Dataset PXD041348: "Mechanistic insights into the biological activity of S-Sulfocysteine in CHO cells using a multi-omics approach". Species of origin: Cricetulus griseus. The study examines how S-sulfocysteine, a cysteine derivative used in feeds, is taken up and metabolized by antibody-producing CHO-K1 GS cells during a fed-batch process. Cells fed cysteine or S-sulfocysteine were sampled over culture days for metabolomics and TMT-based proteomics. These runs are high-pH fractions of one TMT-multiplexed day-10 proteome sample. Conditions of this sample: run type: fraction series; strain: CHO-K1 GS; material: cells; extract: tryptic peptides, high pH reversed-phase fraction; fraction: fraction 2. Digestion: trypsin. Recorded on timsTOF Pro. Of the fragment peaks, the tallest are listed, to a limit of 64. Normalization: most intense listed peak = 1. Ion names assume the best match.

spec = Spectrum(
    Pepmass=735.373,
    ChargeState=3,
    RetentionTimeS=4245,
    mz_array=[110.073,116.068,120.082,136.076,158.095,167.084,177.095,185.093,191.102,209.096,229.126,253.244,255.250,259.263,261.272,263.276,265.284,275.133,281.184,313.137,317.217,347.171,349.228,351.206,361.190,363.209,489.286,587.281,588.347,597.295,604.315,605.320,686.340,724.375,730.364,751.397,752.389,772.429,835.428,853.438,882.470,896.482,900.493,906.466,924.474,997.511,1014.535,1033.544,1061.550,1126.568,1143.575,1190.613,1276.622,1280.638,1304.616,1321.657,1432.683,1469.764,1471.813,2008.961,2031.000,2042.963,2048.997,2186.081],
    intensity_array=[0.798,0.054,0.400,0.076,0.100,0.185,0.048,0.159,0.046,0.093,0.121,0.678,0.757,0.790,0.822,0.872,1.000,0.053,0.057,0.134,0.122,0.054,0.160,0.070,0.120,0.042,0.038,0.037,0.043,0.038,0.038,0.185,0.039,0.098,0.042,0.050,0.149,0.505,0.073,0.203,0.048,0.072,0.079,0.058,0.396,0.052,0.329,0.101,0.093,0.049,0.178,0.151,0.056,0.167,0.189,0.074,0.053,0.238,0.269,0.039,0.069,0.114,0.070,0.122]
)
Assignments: y4 489.286, y5 588.347, y7 772.429, y8 900.493, y9 1014.535, y10 1143.575, y11 1280.638, b3 605.320, b4 752.389, b5 853.438, b6 924.474, b7 1061.550, b9 1304.616, b10 1432.683, y1-NH3 158.095, y8-H2O 882.470, y9-NH3 997.511, b5-H2O 835.428, b6-H2O 906.466, b8-NH3^2+ 587.281, a6 896.482, a7 1033.544, a9 1276.622, imm. H 110.073, imm. F 120.082
Best hit: (tmtpro)-GQDFTAHENQPSVLNSR [0.99]
Chemical formula: C87[13C]7H147N27[15N]2O32; Monoisotopic mass: 2203.0942 Da; Cleavages seen: 10 of 16; Species: Cricetulus griseus